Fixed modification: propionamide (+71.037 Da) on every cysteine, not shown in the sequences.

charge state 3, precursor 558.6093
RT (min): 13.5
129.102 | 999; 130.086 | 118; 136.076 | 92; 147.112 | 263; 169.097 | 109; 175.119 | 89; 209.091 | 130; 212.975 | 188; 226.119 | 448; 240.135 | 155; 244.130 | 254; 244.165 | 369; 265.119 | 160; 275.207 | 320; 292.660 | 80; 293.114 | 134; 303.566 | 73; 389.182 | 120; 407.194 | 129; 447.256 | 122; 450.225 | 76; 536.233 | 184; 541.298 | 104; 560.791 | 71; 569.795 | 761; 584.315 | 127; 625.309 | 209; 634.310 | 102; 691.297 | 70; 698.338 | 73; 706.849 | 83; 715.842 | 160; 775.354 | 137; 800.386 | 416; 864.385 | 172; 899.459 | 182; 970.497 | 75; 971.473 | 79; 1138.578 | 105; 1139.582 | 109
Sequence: DKYEPAAVSEHGDKK
Est. probability: 99%
Modified residues: none
Elemental formula: C72H112N20O26
Error: +0.2 ppm
Intensity explained: 83%
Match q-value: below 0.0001
Protein match: Sodium/potassium-transporting ATPase subunit alpha-1 (ATP1A1, Q08DA1)
Position in protein: 8-22
Organism: Bos taurus
Observed mass: 1672.806 Da
Peak annotations:
m/z 129.10: y1-H2O
m/z 130.09: y1-NH3
m/z 136.08: immonium Y
m/z 147.11: y1
m/z 169.10: int. PA
m/z 226.12: b2-H2O
m/z 240.14: int. PAA
m/z 244.13: b2
m/z 265.12: int. YE-CO
m/z 275.21: y2
m/z 292.66: y5++
m/z 293.11: int. YE
m/z 389.18: b3-H2O
m/z 407.19: b3
m/z 447.26: y4
m/z 450.23: y8++
m/z 536.23: b4
m/z 560.79: y11-H2O++
m/z 569.80: y11++
m/z 584.32: y5
m/z 625.31: y12-H2O++
m/z 634.31: y12++
m/z 691.30: b13-H2O++
m/z 706.85: y13-H2O++
m/z 715.84: y13++
m/z 775.35: b7
m/z 800.39: y7
m/z 899.46: y8
m/z 970.50: y9
m/z 1138.58: y11
m/z 1139.58: y11 13C

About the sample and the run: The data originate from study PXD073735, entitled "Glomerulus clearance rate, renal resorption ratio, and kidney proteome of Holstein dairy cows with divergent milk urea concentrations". The sample was taken from Bos taurus. Experimental condition: strain: German Holstein; material: kidney cortex and medulla; medium: total mixed ration, 15% crude protein. Protease: trypsin. The experiment used Q Exactive HF as its mass spectrometer.